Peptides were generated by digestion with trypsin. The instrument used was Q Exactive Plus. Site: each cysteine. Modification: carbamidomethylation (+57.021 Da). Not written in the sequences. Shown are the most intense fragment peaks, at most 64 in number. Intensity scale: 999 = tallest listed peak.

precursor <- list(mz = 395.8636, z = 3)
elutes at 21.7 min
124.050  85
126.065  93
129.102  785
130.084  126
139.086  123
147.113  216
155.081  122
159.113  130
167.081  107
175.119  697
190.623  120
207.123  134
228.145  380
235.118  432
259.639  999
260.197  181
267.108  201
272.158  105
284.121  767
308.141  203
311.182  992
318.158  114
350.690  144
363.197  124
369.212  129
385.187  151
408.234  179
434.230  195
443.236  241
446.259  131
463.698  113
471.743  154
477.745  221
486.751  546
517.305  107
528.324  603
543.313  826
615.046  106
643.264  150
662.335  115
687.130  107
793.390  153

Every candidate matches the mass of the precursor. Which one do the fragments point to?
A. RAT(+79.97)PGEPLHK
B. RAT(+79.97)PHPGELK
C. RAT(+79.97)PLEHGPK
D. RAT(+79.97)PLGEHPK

Candidate B, RAT(+79.97)PHPGELK.

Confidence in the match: 0.99
Ions assigned: y1-18 = 129.102, y1-17 = 130.084, y1 = 147.113, b2 = 228.145, y2 = 260.197, y5(2+) = 272.158, b3-98 = 311.182, b4-98 = 408.234, y4 = 446.259, b8(2+) = 463.698, y5 = 543.313, b5 = 643.264